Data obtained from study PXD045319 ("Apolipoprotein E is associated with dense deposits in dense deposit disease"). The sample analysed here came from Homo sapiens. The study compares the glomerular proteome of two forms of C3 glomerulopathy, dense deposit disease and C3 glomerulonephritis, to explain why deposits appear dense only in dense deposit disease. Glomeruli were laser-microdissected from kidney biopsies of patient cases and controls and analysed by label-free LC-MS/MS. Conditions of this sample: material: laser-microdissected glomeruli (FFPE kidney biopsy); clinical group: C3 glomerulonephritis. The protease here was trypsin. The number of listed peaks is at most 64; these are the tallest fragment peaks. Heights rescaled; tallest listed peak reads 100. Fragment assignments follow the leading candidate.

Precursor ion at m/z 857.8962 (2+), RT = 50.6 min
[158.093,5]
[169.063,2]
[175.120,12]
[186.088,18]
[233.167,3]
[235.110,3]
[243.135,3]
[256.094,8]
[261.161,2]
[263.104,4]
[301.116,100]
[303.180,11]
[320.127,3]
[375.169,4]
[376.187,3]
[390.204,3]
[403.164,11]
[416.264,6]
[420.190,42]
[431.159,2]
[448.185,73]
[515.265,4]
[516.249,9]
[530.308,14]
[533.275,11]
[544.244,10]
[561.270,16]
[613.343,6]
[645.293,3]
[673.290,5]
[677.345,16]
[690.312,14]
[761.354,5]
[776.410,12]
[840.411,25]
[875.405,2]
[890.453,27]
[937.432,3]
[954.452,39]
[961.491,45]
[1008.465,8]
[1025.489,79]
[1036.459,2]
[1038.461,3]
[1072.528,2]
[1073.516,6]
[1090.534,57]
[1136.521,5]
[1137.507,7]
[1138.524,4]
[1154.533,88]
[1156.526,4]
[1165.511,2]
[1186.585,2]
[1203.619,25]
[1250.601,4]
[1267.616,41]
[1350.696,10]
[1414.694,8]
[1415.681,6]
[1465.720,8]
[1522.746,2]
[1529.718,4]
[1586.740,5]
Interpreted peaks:
mz,ion
158.093,a2
175.120,y1
186.088,b2
233.167,int FL-CO
235.110,int DF-CO
243.135,int LE
261.161,int FL
263.104,int DF
301.116,b3
303.180,y2
320.127,int GDF
376.187,int DFL
390.204,int FLE
416.264,y3
420.190,a4
448.185,b4
530.308,y4
533.275,a5
561.270,b5
613.343,y5-CH4SO
677.345,y5
690.312,b6
761.354,b7
776.410,y6-CH4SO
840.411,y6
890.453,y7-CH4SO
937.432,y7-NH3
954.452,y7
961.491,y8-CH4SO
1008.465,y8-NH3
1025.489,y8
1038.461,b9
1090.534,y9-CH4SO
1136.521,y9-H2O
1137.507,y9-NH3
1154.533,y9
1203.619,y10-CH4SO
1250.601,y10-NH3
1267.616,y10
1350.696,y11-CH4SO
1414.694,y11
1465.720,y12-CH4SO
1522.746,y13-CH4SO
1529.718,y12
1586.740,y13
Peptide matches:
1. (+57.02)-AGDFLEANYM(+15.99)NLQR - fair, 80%
2. another sequence or form - speculative, 20%